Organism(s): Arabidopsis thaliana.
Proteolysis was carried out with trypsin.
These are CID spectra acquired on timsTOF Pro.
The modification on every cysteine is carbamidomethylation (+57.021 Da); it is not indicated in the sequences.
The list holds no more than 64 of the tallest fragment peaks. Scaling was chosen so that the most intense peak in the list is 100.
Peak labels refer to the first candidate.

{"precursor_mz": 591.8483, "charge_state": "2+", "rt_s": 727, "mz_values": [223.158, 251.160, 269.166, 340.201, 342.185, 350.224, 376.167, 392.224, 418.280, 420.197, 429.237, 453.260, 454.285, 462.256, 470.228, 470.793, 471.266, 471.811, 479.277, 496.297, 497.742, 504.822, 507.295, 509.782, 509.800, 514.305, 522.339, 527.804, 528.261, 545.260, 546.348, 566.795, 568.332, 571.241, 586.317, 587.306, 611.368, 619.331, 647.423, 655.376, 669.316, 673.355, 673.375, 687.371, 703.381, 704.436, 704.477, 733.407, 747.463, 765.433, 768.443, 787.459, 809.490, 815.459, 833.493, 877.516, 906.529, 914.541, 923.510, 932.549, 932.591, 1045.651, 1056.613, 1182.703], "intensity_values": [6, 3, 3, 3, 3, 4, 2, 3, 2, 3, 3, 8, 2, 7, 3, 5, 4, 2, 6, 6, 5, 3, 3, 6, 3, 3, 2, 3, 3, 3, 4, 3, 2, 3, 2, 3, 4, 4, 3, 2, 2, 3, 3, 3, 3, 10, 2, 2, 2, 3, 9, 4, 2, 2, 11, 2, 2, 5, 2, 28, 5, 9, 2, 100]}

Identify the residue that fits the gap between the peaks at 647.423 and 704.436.
The gap equals 57.013 and corresponds to glycine (G), which has a residue mass of 57.021.

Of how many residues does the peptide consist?
11 residues in total.

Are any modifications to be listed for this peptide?
None to report.

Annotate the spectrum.
647.423 (y6+) | 704.436 (y7+ +G) | 833.493 (y8+ +E) | 932.549 (y9+ +V) | 1045.651 (y10+ +I) | 350.224 (b3+ +HIV) | 765.433 (b7+) | 923.510 (b9+ +AS) | 462.256 (b9++) | 815.459 (y8-H2O+) | 914.541 (y9-H2O+) | 619.331 (b6-H2O+) | 509.800 (b10-H2O++) | 223.158 (a2+) | 1182.703 (p+)

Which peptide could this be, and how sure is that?
HIVEGTKASLK, 0.99

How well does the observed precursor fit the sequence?
Expected m/z 591.8457; deviation +4.4 ppm.

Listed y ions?
y6, y7, y8, y9 and y10.

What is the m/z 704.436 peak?
Assignment for m/z 704.436: y7+, i.e. the last 7 residues (GTKASLK), charge 1+.

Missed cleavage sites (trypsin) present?
1, namely after K7.